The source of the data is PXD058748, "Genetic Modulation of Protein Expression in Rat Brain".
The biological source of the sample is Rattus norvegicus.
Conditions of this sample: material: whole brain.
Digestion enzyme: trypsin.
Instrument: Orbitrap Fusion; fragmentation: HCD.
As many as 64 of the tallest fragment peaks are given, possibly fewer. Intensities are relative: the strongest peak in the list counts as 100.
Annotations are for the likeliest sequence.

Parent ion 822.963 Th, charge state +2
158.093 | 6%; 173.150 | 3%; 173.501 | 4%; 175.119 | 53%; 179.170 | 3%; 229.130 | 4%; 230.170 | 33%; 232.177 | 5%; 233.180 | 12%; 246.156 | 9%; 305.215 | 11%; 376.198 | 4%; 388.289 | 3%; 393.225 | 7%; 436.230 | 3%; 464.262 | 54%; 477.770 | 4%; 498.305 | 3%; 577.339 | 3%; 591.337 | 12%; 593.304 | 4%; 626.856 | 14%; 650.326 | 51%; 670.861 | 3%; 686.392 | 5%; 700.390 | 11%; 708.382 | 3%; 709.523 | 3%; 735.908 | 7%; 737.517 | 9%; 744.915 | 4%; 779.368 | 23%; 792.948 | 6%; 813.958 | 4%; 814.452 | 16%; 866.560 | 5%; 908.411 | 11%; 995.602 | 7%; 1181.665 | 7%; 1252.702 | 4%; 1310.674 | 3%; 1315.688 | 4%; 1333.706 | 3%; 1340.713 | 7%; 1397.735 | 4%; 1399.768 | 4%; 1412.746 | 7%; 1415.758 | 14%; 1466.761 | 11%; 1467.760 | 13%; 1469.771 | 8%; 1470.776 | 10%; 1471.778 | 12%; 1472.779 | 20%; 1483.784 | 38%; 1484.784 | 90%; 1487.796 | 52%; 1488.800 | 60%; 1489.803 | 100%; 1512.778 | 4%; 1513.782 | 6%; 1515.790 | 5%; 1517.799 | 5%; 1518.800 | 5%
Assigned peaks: 175.12 = y1+ +R | 246.16 = y2+ +A | 393.23 = y3+ +F | 464.26 = y4+ +A | 593.30 = y5+ +E | 650.33 = y6+ +G | 779.37 = y7+ +E | 908.41 = y8+ +E | 737.52 = b1+ +[+304.2071]-K[+304.2071] | 866.56 = b2+ +E | 995.60 = b3+ +E | 1181.67 = b5+ +GE | 591.34 = b5++ | 1252.70 = b6+ +A | 626.86 = b6++ | 1399.77 = b7+ +F | 700.39 = b7++ | 735.91 = b8++ +A | 158.09 = y1-NH3+ | 229.13 = y2-NH3+ | 376.20 = y3-NH3+ | 709.52 = a1+ | 813.96 = precursor-H2O++ | 814.45 = precursor-NH3++ | 305.22 = whole tag
Proposed peptide: [+304.2071]-K[+304.2071]EEGEAFAR (confident)
Mods: a TMTpro tag on the N-terminus and a TMTpro tag on K1
Elemental formula: C60[13C]14H119N15[15N]4O22
Monoisotopic mass: 1643.9128 Da
Intensity explained: 37%
Cleavages seen: 8 of 8
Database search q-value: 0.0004
Neutral mass: 1643.911 Da
Order taken from the database: none